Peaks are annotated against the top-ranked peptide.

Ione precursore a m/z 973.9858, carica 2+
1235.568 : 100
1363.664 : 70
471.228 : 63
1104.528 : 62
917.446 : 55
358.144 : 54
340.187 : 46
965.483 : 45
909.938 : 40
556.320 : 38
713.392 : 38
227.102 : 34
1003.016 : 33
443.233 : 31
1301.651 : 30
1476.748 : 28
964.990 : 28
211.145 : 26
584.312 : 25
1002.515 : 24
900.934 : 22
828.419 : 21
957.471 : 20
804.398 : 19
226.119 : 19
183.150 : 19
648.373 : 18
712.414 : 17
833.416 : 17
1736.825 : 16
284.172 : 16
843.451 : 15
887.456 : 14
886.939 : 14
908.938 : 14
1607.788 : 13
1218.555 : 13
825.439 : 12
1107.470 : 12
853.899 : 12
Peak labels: y2+ +HK (284.17), y5+ +RLC(cam) (713.39), y6+ +D (828.42), y8+ +FE (1104.53), y9+ +M (1235.57), y10+ +K (1363.66), y11+ +L (1476.75), y12+ +M (1607.79), y12++ (804.40), y13+ +E (1736.83), y14++ +P (917.45), b2+ +LP (211.15), b3+ +E (340.19), b4+ +M (471.23), b5+ +L (584.31), b6+ +K (712.41), b7+ +M (843.45), b14++ (900.93), y14-NH3++ (908.94), b7-H2O+ (825.44), a2+ (183.15), a4+ (443.23), a5+ (556.32), prec-H2O++ (964.99), prec-NH3++ (965.48), int PE (227.10), int PEM (358.14)
Proposed peptide: LPEMLKMFEDRLC(cam)HK
Match confidence: near certain, 99%
Precursor mass error: -0.3 ppm
Explained intensity: 78%
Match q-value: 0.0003
Protein match: Glutathione S-transferase class-mu 26 kDa isozyme (P08515)
Taxon: Schistosoma japonicum
Neutral mass: 1945.957 Da
Order taken from the database: F8-E9, R11-C13

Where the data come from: The sample was sourced from Homo sapiens. The enzyme used for digestion was trypsin. The fragmentation method was HCD, and the measurements were made on Q Exactive.